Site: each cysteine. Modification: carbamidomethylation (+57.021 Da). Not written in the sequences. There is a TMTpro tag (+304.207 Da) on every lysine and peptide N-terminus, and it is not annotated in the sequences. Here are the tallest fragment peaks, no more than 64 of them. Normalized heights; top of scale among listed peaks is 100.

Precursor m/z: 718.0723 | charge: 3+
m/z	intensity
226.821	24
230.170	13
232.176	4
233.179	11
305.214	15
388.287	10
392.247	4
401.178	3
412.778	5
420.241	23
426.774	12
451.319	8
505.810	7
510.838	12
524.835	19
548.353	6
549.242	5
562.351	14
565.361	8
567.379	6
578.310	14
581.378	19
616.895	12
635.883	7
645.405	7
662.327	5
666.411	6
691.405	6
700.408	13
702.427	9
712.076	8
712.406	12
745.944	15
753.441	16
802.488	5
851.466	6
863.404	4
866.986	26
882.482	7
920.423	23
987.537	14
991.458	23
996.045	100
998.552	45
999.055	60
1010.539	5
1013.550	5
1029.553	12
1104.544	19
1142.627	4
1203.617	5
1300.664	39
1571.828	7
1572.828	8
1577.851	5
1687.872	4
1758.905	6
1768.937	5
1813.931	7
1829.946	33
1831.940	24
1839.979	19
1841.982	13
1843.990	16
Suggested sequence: DKPVLAGNSIMQDR
ID confidence: 0.99
Alternatives: -
Modifications: only the fixed ones; Mass error: -0.8 ppm; Share of listed intensity explained: 32%; Bond coverage: 10 of 13; Organism: Bdellovibrio bacteriovorus; Measured neutral mass: 2151.195 Da
Fragment annotation: {"305.21": "intact tag", "392.25": "a1", "401.18": "y3-NH3", "420.24": "b1", "426.77": "b2 2+", "524.84": "b4 2+", "549.24": "y4", "581.38": "b5 2+", "616.90": "b6 2+", "645.41": "b7 2+", "662.33": "y5", "702.43": "b8 2+", "745.94": "b9 2+", "802.49": "b10 2+", "863.40": "y7", "866.99": "y13 2+", "920.42": "y8", "991.46": "y9", "1104.54": "y10", "1203.62": "y11", "1300.66": "y12"}
Further peaks fit a co-eluting peptide: SADKIFESTNK [z=3] - y1 451.32, y2 565.36, b3 578.31, y3 666.41, y4 753.44, y5 882.48, y6 1029.55, y7 1142.63

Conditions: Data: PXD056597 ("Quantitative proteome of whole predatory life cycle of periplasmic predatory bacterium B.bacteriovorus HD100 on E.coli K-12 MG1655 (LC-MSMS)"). The sample is from Bdellovibrio bacteriovorus HD100. The sample: strain: HD100 and K-12 MG1655; material: cell pellet; genotype: wild type; medium: Ca/HEPES buffer. Protease: trypsin. Instrument used: Orbitrap Fusion Lumos.